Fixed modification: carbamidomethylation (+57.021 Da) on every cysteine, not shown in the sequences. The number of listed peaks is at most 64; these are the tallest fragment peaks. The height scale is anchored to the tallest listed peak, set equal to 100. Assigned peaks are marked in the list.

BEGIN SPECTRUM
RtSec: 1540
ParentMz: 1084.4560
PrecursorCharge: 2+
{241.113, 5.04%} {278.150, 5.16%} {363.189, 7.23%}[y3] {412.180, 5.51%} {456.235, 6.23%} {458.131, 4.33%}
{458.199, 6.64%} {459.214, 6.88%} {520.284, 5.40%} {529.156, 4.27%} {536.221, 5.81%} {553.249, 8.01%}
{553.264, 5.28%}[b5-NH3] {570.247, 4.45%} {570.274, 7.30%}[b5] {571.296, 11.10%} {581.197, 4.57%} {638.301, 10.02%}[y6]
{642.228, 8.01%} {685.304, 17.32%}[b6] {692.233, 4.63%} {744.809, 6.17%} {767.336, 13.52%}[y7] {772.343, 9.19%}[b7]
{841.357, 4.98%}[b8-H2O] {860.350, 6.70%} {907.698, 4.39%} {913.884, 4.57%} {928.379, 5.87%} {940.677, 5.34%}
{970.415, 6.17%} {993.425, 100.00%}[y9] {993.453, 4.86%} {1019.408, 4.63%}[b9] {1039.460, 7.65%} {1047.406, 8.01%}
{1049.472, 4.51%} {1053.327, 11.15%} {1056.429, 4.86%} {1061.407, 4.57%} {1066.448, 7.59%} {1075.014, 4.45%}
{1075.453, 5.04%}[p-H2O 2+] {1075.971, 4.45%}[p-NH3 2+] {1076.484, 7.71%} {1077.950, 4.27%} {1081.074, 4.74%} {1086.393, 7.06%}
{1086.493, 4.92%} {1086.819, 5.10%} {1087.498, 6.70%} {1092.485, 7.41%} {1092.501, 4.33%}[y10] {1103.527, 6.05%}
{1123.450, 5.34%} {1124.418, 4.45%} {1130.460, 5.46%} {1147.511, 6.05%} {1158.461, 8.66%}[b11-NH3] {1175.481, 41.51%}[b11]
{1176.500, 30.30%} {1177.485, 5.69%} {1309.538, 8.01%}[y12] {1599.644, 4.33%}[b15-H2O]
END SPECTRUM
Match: NDLNLDSSCGVPEESTSSEK
Estimated probability: 90%
Competing matches: -
Mods: only the fixed ones | Precursor error: -11.5 ppm | Intensity explained: 46% | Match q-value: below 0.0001 | Neutral mass: 2166.897 Da | Order not fixed by the main ion series: N1-L5, P12-E13, S15-S17, S18-K20

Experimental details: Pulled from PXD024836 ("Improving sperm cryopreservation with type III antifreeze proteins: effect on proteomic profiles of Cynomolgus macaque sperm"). Experimental condition: organism: Macaca fascicularis; material: sperm. Digestion protease: trypsin. The peptides were measured on timsTOF Pro.